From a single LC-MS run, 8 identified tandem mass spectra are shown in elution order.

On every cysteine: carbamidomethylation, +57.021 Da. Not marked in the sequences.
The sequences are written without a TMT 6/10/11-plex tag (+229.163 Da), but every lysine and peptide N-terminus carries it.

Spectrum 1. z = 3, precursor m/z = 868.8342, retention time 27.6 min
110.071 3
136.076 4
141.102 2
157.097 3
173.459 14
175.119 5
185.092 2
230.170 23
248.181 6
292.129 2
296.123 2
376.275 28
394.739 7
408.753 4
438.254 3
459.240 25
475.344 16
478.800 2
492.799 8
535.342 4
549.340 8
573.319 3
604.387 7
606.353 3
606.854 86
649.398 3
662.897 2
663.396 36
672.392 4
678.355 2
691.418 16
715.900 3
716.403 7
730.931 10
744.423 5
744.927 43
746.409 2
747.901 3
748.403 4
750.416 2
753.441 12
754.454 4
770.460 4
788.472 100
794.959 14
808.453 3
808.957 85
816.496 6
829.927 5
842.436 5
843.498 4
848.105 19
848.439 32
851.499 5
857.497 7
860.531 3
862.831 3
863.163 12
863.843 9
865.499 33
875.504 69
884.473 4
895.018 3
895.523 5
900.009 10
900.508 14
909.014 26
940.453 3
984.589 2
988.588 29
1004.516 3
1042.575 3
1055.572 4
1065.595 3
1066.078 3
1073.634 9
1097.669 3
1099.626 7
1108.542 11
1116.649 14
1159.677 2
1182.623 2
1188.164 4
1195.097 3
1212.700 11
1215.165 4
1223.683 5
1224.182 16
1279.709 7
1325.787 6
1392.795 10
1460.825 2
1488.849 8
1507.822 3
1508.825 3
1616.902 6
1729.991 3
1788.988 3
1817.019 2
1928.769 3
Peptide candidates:
* GGDKPALDLYQLSPSEVK [secure]
Assigned peaks:
  136.08 imm. Y
  157.10 int SP-28
  185.09 int SP
  230.17 tag ion
  292.13 int YQ
  376.28 y1
  394.74 y5^2
  408.75 b4^2
  438.25 y6^2
  459.24 b3
  475.34 y2
  492.80 b6^2
  549.34 b7^2
  604.39 y3
  606.85 b8^2
  663.40 b9^2
  691.42 y4
  744.93 b10^2
  770.46 y5-18
  788.47 y5
  808.96 b11^2
  816.50 b4
  857.50 y6-18
  862.83 precursor-18^3
  863.16 precursor-17^3
  865.50 b12^2
  875.50 y6
  900.01 b13-18^2
  900.51 b13-17^2
  909.01 b13^2
  984.59 b6
  988.59 y7
  1073.63 y15^2
  1097.67 b7
  1099.63 y8-17
  1116.65 y8
  1212.70 b8
  1279.71 y9
  1325.79 b9
  1392.80 y10
  1488.85 b10
  1507.82 y11
  1508.83 y11 isotope
  1616.90 b11
  1729.99 b12
  1788.99 y14
  1817.02 b13

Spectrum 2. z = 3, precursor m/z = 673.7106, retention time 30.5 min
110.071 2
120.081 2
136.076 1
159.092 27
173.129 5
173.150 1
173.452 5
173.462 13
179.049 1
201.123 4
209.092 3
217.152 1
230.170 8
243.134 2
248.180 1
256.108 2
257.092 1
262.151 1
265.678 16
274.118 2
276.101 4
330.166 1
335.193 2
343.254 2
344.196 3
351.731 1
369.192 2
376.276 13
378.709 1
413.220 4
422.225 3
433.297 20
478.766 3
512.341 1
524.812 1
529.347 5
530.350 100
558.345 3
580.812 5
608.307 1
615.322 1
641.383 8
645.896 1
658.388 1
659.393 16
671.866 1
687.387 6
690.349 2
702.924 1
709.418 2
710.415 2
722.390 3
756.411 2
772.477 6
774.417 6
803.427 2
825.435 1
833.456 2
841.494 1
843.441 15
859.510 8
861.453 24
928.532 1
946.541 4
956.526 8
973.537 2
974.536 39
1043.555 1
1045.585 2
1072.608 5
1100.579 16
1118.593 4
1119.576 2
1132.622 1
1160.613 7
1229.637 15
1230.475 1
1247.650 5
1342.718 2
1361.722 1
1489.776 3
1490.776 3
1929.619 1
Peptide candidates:
* INTESSLWSLEPGK [secure]
Assigned peaks:
  159.09 imm. W
  173.13 int SL-28
  201.12 int SL
  217.15 y2^2
  230.17 tag ion
  243.13 int LE
  256.11 int WS-18
  265.68 y3^2
  274.12 int WS
  330.17 int SLE
  343.25 b1
  376.28 y1
  433.30 y2
  512.34 y3-18
  530.35 y3
  558.35 b3
  641.38 y4-18
  659.39 y4
  687.39 b4
  722.39 y11-18^2
  756.41 b5-18
  772.48 y5
  774.42 b5
  833.46 a6
  841.49 y6-18
  843.44 b6-18
  859.51 y6
  861.45 b6
  946.54 a7
  956.53 b7-18
  974.54 b7
  1045.59 y7
  1132.62 a8
  1160.61 b8
  1229.64 b9-18
  1247.65 b9
  1342.72 b10-18
  1489.78 b11
  1490.78 b11 isotope

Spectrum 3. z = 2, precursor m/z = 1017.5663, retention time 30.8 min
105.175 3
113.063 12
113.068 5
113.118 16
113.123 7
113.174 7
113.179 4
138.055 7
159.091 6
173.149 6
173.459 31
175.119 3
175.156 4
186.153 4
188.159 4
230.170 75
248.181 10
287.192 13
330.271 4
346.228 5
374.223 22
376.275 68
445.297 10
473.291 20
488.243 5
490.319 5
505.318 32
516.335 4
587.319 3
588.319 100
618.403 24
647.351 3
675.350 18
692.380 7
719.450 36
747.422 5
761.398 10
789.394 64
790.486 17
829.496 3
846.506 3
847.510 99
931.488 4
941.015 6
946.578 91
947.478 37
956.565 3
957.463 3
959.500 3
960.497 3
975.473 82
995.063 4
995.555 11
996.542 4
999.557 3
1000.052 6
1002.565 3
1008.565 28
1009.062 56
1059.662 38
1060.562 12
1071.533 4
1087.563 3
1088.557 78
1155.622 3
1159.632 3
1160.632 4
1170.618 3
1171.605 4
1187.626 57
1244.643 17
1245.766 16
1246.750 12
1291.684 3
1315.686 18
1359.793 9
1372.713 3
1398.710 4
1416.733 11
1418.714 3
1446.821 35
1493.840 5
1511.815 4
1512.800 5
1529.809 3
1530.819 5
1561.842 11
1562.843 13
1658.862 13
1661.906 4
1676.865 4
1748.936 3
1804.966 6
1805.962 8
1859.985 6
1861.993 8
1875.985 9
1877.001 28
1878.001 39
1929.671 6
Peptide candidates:
* GSVDSNWIVGATLEK [secure]
Assigned peaks:
  159.09 imm. W
  230.17 tag ion
  287.19 b1
  346.23 a2
  374.22 b2
  376.28 y1
  445.30 a3
  473.29 b3
  505.32 y2
  588.32 b4
  618.40 y3
  675.35 b5
  719.45 y4
  761.40 a6
  789.39 b6
  790.49 y5
  829.50 y6-18
  847.51 y6
  946.58 y7
  947.48 a7
  957.46 b7-18
  975.47 b7
  1008.57 precursor-18^2
  1009.06 precursor-17^2
  1059.66 y8
  1060.56 a8
  1071.53 b8-17
  1088.56 b8
  1159.63 a9
  1160.63 a9 isotope
  1187.63 b9
  1244.64 b10
  1315.69 b11
  1359.79 y10
  1398.71 b12-18
  1416.73 b12
  1446.82 y11
  1511.82 b13-18
  1512.80 b13-17
  1529.81 b13
  1530.82 b13 isotope
  1561.84 y12
  1562.84 y12 isotope
  1658.86 b14

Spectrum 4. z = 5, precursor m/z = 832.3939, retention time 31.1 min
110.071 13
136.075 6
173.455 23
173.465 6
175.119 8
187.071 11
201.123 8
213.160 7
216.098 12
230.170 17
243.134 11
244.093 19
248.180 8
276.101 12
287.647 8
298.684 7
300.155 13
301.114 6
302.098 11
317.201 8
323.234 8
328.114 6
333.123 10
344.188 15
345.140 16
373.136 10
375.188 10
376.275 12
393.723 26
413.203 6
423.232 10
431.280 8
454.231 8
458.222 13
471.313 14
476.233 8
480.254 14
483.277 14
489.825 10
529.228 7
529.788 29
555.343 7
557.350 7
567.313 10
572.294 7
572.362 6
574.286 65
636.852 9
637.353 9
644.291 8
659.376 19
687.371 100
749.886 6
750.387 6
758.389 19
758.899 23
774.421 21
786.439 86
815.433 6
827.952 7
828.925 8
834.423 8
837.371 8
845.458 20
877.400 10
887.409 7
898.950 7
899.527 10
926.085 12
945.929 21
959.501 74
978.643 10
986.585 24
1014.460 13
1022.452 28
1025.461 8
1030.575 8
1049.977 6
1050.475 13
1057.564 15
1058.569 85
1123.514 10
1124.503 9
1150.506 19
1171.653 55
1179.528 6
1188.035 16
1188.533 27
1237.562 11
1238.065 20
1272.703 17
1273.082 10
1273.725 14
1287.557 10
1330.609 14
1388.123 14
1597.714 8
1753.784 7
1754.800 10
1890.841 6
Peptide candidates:
* SPCIVLADADLDNAVEFAHHGVFYHQGQCCIAASR [probable]
Assigned peaks:
  110.07 imm. H
  136.08 imm. Y
  175.12 y1
  230.17 tag ion
  300.16 int LAD
  301.11 int DNA
  302.10 int DAD
  317.20 b1
  373.14 int ADAD
  574.29 b3
  644.29 y11^2
  659.38 a4
  687.37 b4
  786.44 b5
  837.37 y7
  877.40 y15^2
  899.53 b6
  945.93 y16^2
  1014.46 y17^2
  1022.45 y9
  1049.98 y18^2
  1050.48 y18^2 isotope
  1123.51 y19^2
  1150.51 y10
  1179.53 y20-17^2
  1188.04 y20^2
  1188.53 y20^2 isotope
  1237.56 y21^2
  1238.07 y21^2 isotope
  1273.08 y22^2
  1287.56 y11
  1597.71 y13
  1753.78 y15
  1754.80 y15 isotope
  1890.84 y16

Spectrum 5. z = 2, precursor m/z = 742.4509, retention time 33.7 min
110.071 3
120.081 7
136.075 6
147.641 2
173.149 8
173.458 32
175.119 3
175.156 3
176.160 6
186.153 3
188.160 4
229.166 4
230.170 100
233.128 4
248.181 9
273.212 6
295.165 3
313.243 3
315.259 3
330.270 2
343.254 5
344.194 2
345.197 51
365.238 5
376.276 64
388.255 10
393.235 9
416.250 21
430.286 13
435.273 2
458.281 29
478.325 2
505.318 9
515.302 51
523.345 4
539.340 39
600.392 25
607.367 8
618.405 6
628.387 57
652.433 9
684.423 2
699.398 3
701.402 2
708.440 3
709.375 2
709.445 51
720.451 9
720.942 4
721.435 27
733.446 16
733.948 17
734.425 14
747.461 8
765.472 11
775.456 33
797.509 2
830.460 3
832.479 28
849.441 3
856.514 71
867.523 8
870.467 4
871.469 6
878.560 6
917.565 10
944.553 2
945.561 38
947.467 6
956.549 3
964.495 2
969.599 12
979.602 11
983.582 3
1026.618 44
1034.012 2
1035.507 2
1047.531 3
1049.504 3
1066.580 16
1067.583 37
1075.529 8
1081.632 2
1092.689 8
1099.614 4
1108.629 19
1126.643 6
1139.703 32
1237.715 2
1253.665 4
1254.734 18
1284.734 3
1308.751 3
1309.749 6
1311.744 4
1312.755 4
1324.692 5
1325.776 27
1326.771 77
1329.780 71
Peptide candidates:
* DLGIFGLYK [secure]
Assigned peaks:
  120.08 imm. F
  136.08 imm. Y
  230.17 tag ion
  345.20 b1
  376.28 y1
  430.29 a2
  458.28 b2
  515.30 b3
  539.34 y2
  600.39 a4
  628.39 b4
  709.45 y4
  733.45 precursor-18^2
  733.95 precursor-18^2 isotope
  747.46 a5
  775.46 b5
  832.48 b6
  856.51 y5
  917.57 a7
  945.56 b7
  969.60 y6
  1026.62 y7
  1108.63 b8
  1139.70 y8

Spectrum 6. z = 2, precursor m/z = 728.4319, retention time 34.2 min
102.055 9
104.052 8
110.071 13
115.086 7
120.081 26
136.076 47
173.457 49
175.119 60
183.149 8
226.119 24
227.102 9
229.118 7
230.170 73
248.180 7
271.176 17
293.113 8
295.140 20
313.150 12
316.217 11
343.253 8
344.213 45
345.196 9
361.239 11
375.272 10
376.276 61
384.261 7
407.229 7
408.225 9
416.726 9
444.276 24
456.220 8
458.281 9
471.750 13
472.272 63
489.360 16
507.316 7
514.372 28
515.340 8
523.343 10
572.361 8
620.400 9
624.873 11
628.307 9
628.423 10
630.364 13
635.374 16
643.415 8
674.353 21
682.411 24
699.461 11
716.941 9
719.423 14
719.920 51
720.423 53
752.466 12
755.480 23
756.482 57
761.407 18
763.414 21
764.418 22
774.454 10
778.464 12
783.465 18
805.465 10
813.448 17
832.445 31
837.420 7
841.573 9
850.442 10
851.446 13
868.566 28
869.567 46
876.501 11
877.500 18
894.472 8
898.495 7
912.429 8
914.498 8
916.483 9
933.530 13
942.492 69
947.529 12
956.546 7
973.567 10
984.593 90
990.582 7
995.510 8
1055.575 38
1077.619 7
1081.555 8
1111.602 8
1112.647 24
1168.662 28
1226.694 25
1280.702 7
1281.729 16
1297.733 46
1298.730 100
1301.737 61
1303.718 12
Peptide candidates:
* NQPLMELLLR [secure]
Assigned peaks:
  102.06 imm. E
  104.05 imm. M
  175.12 y1
  230.17 tag ion
  271.18 y2-17
  316.22 a1
  344.21 b1
  384.26 y3-17
  444.28 y7^2
  472.27 b2
  514.37 y4
  643.42 y5
  682.41 b4
  719.42 precursor-18^2
  719.92 precursor-17^2
  720.42 precursor-17^2 isotope
  774.45 y6
  813.45 b5
  914.50 a6
  942.49 b6
  984.59 y8
  1055.58 b7
  1112.65 y9
  1168.66 b8

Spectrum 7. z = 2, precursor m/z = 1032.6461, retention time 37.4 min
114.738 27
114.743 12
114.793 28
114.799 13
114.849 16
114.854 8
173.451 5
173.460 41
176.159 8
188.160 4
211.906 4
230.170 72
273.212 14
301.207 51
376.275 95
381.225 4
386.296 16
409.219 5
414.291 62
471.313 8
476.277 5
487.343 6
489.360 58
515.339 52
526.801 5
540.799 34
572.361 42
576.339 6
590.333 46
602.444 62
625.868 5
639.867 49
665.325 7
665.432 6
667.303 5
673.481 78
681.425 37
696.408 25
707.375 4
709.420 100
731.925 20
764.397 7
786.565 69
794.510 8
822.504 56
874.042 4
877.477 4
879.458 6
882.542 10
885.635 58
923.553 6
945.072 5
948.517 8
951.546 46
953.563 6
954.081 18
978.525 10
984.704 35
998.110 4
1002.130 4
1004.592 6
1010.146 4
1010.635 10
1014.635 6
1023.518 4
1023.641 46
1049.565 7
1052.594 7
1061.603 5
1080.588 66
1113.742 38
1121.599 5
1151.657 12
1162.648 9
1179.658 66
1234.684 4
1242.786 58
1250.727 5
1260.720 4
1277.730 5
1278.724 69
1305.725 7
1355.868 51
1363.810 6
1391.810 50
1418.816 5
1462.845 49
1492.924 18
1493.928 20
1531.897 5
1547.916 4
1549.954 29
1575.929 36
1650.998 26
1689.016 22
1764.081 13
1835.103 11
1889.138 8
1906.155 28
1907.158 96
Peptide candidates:
* ALTGHLEEVVLALLK [secure]
Assigned peaks:
  230.17 tag ion
  273.21 a1
  301.21 b1
  376.28 y1
  386.30 a2
  409.22 int LTGH
  414.29 b2
  476.28 b7^2
  487.34 a3
  489.36 y2
  515.34 b3
  540.80 b8^2
  572.36 b4
  590.33 b9^2
  602.44 y3
  639.87 b10^2
  673.48 y4
  681.43 a5
  696.41 b11^2
  709.42 b5
  731.93 b12^2
  786.57 y5
  794.51 a6
  822.50 b6
  882.54 y14^2
  885.64 y6
  923.55 a7
  951.55 b7
  984.70 y7
  1023.64 precursor-18^2
  1052.59 a8
  1080.59 b8
  1113.74 y8
  1151.66 a9
  1179.66 b9
  1242.79 y9
  1250.73 a10
  1260.72 b10-18
  1278.72 b10
  1355.87 y10
  1363.81 a11
  1391.81 b11
  1462.85 b12
  1492.92 y11
  1493.93 y11 isotope
  1549.95 y12
  1575.93 b13
  1651.00 y13
  1689.02 b14
  1764.08 y14

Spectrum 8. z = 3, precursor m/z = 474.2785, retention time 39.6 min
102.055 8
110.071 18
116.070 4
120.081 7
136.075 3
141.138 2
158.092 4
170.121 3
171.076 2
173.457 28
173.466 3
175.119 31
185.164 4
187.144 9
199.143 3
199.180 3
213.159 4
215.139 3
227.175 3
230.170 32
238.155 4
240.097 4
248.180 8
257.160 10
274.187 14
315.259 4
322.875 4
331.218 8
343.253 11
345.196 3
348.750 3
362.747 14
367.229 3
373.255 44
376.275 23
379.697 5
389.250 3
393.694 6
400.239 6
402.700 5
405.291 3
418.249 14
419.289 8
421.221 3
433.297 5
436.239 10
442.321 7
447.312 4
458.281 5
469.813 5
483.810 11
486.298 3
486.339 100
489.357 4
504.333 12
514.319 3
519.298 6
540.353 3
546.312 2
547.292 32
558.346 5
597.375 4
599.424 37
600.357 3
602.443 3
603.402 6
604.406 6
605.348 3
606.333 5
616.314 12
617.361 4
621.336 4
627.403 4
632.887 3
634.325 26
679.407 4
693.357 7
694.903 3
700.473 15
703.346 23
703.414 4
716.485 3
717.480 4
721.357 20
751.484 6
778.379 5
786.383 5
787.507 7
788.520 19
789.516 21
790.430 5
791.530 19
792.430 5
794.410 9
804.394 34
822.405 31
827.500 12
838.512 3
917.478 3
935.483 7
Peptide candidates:
* TSESSTILVVR [secure]
Assigned peaks:
  102.06 imm. E
  158.09 y1-17
  175.12 y1
  185.16 int LV-28
  187.14 int TI-28
  199.14 int VV
  199.18 int IL-28
  213.16 int LV
  215.14 int TI
  227.18 int IL
  230.17 tag ion
  257.16 y2-17
  274.19 y2
  331.22 b1
  373.26 y3
  400.24 b2-18
  418.25 b2
  486.34 y4
  519.30 a3
  547.29 b3
  599.42 y5
  606.33 a4
  616.31 b4-18
  634.33 b4
  693.36 a5
  700.47 y6
  703.35 b5-18
  721.36 b5
  787.51 y7
  794.41 a6
  804.39 b6-18
  822.41 b6
  917.48 b7-18
  935.48 b7

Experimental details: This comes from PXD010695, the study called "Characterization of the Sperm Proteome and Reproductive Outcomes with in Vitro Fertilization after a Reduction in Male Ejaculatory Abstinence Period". organism=Homo sapiens. Digestion enzyme: trypsin. Acquisition: HCD on Orbitrap Fusion.